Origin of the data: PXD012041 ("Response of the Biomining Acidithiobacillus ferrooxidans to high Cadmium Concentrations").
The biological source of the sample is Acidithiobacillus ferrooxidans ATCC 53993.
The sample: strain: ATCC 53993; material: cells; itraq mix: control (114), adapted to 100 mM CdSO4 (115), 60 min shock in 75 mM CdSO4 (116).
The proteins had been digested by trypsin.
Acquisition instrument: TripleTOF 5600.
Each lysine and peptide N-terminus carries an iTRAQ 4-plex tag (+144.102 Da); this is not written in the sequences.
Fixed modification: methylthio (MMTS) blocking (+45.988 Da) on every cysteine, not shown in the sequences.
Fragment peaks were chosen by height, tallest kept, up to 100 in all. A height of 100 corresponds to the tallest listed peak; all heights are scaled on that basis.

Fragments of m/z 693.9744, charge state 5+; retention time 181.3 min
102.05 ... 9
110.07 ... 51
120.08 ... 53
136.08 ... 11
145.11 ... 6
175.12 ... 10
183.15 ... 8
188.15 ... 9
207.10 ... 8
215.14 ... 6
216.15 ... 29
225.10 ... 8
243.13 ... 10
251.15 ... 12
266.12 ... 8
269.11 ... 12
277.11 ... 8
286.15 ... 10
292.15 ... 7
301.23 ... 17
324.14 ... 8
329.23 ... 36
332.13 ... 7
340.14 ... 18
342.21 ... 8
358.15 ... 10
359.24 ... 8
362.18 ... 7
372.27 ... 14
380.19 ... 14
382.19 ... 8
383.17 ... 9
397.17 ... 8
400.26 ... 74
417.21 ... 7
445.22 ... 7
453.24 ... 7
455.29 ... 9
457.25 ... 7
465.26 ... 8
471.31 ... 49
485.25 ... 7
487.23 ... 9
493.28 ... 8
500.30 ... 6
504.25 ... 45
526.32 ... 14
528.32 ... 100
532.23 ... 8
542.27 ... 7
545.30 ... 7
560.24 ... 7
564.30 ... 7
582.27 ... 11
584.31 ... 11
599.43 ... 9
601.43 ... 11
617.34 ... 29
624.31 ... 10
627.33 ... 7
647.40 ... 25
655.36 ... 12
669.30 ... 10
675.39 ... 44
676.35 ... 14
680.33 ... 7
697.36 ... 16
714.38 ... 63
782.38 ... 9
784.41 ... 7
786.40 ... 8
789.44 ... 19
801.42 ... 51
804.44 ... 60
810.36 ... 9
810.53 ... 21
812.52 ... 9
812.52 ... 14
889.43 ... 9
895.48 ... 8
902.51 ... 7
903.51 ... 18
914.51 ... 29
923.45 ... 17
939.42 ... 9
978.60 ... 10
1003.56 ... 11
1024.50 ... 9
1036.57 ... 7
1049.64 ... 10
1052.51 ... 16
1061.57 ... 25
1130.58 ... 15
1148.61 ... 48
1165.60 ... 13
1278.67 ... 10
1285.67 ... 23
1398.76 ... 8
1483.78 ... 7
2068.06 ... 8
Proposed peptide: ALAAGFEVLELHMAHGYLLHSFLSPISNQR - confident
Modifications: only the fixed ones | Molecular formula: C156[13C]3H245N42[15N]O42S | Calculated mass: 3464.8149 Da | Bonds covered: 19 of 29 | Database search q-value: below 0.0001 | Precursor neutral mass: 3464.836 Da | Order not shown by the fragments: L9-L18, N28-Q29
Assignments:
m/z 175.12: y(1)
m/z 417.21: y(3)
m/z 504.25: y(4)
m/z 617.34: y(5)
m/z 714.38: y(6)
m/z 801.42: y(7)
m/z 914.51: y(8)
m/z 1061.57: y(9)
m/z 1148.61: y(10)
m/z 1285.67: y(11)
m/z 1398.76: y(12)
m/z 216.15: b(1)
m/z 329.23: b(2)
m/z 400.26: b(3)
m/z 471.31: b(4)
m/z 528.32: b(5)
m/z 675.39: b(6)
m/z 804.44: b(7)
m/z 903.51: b(8)
m/z 2068.06: b(18)
m/z 286.15: y(2)-17
m/z 487.23: y(4)-17
m/z 697.36: y(6)-17
m/z 784.41: y(7)-17
m/z 1130.58: y(10)-18
m/z 188.15: a(1)
m/z 301.23: a(2)
m/z 372.27: a(3)
m/z 647.40: a(6)
m/z 251.15: int(LH)
m/z 266.12: int(AHG)
m/z 340.14: int(HMA)
m/z 358.15: int(HGY)
m/z 362.18: int(ELH-18)
m/z 380.19: int(ELH)
m/z 485.25: int(LHSF)
m/z 493.28: int(LELH)
m/z 102.05: immonium E
m/z 110.07: immonium H
m/z 120.08: immonium F
m/z 136.08: immonium Y
Probably mixed in: KAIPNPAAMEAVYQTLLMADALR, charge 4, m/z 694.64; its peaks: y(5) 545.30, b(5) 812.52, y(8) 902.51, y(9) 1003.56